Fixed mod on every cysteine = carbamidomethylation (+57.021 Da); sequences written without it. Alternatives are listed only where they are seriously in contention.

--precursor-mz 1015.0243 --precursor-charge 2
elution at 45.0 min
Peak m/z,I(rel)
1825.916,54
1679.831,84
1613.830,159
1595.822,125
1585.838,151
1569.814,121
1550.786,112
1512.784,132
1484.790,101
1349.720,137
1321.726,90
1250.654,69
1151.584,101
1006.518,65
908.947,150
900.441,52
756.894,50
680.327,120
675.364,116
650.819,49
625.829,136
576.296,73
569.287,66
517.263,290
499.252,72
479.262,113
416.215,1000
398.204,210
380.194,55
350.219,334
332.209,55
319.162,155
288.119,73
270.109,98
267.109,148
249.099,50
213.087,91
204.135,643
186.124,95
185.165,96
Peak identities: a2 = 185.165 | y2-H2O = 186.124 | y2 = 204.135 | internal-PD = 213.087 | internal-HE-H2O = 249.099 | internal-HE = 267.109 | internal-PDG = 270.109 | y3 = 319.162 | b3-H2O = 332.209 | b3 = 350.219 | internal-IHE = 380.194 | y4-H2O = 398.204 | y4 = 416.215 | b4 = 479.262 | y5-H2O = 499.252 | y5 = 517.263 | b10++ = 576.296 | b11++ = 625.829 | b12++ = 675.364 | y6 = 680.327 | b13++ = 756.894 | y16-NH3++ = 900.441 | y16++ = 908.947 | precursor-NH3++ = 1006.518 | b10 = 1151.584 | b11 = 1250.654 | a12 = 1321.726 | b12 = 1349.720 | a13 = 1484.790 | b13 = 1512.784 | y14 = 1550.786 | a14 = 1585.838 | b14-H2O = 1595.822 | b14 = 1613.830 | y15 = 1679.831 | b16 = 1825.916
Shortlist: {"VIHESSNLRDVVYTPDGK": 0.99}
Modifications: none
Elemental formula: C88H141N25O30
Error: +3.2 ppm
Explained intensity: 95%
Bonds covered: 10 of 17
Residues the ladder does not order: V1-I2, S5-D10, G17-K18

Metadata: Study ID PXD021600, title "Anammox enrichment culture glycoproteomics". Species listed for the study: Candidatus Kuenenia stuttgartensis and Candidatus Brocadia sapporoensis. Sample conditions: material: enrichment culture biomass. Enzymatic digestion was performed using trypsin. How were the spectra acquired? On Q Exactive, using HCD.